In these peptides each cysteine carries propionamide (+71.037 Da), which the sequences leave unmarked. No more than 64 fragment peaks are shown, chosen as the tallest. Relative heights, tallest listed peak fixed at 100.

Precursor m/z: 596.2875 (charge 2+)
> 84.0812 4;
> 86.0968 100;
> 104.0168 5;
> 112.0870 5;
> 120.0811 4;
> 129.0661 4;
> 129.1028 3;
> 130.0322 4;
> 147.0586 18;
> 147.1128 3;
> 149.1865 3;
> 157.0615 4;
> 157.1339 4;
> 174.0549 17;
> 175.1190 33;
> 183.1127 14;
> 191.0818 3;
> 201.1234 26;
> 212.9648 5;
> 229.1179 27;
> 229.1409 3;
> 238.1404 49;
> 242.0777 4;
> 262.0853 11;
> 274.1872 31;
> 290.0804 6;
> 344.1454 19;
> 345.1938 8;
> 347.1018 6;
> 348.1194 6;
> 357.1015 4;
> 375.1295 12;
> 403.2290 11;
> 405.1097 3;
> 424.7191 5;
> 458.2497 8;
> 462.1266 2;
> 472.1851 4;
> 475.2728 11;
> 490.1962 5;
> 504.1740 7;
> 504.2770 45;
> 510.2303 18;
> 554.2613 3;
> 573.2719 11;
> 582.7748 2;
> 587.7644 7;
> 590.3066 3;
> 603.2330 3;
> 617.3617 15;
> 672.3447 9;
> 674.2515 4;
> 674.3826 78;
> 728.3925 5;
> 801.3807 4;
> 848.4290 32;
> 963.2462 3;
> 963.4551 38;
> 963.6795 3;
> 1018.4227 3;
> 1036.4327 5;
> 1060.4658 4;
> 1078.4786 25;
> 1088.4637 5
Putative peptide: LDDCGLTEVR
Probability correct: 99%
Could also be: none found
Modified residues: only the fixed ones
Chemical formula: C48H82N14O19S
Calculated mass: 1190.5601 Da
Precursor error: +0.3 ppm
Bonds covered: 9 of 9
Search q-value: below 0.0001
Organism: Bos taurus
Order taken from the database: none
Identified fragments: 86.0968 = L/I immonium, 112.0870 = R-NH3 immonium, 175.1190 = y1, 201.1234 = a2, 229.1179 = b2, 262.0853 = internal-DC-CO, 274.1872 = y2, 290.0804 = internal-DC, 344.1454 = b3, 347.1018 = internal-DCG, 403.2290 = y3, 405.1097 = internal-DDC, 424.7191 = y7(2+), 462.1266 = internal-DDCG, 504.2770 = y4, 617.3617 = y5, 674.3826 = y6, 848.4290 = y7, 963.4551 = y8, 1060.4658 = y9-H2O, 1078.4786 = y9

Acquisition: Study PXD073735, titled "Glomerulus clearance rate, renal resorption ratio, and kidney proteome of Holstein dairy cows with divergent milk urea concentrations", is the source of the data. organism=Bos taurus. Sample details: strain: German Holstein; material: kidney cortex and medulla; medium: total mixed ration, 15% crude protein. Proteolytic enzyme: trypsin. Recorded on Q Exactive HF.